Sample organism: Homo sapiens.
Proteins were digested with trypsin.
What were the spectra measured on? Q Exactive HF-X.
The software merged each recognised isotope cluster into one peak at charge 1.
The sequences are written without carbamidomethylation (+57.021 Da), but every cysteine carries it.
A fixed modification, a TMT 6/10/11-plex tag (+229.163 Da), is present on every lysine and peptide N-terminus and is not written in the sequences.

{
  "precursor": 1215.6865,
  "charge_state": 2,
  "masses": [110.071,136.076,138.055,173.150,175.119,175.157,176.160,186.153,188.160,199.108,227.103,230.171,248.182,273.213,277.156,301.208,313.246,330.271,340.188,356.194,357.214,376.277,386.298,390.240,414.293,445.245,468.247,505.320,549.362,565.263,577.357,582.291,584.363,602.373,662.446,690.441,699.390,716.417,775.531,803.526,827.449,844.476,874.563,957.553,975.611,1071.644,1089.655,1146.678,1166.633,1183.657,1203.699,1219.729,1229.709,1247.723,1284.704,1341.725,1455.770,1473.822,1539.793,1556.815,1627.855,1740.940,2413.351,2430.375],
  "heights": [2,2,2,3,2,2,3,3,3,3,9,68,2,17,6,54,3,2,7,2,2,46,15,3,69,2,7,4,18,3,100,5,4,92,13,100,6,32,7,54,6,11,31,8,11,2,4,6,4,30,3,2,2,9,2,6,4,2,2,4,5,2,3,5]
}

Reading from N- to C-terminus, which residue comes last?
Lysine (K).

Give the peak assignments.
{"136.076": "immonium Y", "199.108": "internal TP", "227.103": "internal PE", "230.171": "intact tag", "273.213": "a1", "277.156": "internal LY", "301.208": "b1", "340.188": "internal PEL", "356.194": "internal LQN", "376.277": "y1", "386.298": "a2", "390.240": "internal LYL", "414.293": "b2", "468.247": "internal PELQ", "505.320": "y2", "549.362": "a3", "577.357": "b3", "582.291": "internal PELQN", "584.363": "y3-H2O", "602.373": "y3", "662.446": "a4", "690.441": "b4", "699.390": "y4-NH3", "716.417": "y4", "775.531": "a5", "803.526": "b5", "827.449": "y5-NH3", "844.476": "y5", "874.563": "b6", "957.553": "y6", "975.611": "b7", "1071.644": "b8-H2O", "1089.655": "b8", "1146.678": "b9", "1166.633": "y8-NH3", "1183.657": "y8", "1219.729": "a10", "1229.709": "b10-H2O", "1247.723": "b10", "1284.704": "y9", "1341.725": "y10", "1455.770": "y11", "1473.822": "b12", "1539.793": "y12-NH3", "1556.815": "y12", "1627.855": "y13", "1740.940": "y14", "2430.375": "prec"}

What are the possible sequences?
1. ALYLIATNGTPELQNPEK (0.99)

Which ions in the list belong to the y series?
y1, y2, y3, y4, y5, y6, y8, y9, y10, y11, y12, y13 and y14.

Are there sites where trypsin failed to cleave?
Zero.

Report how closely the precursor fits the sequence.
The calculated m/z is 1215.6859, so the error is +0.5 ppm.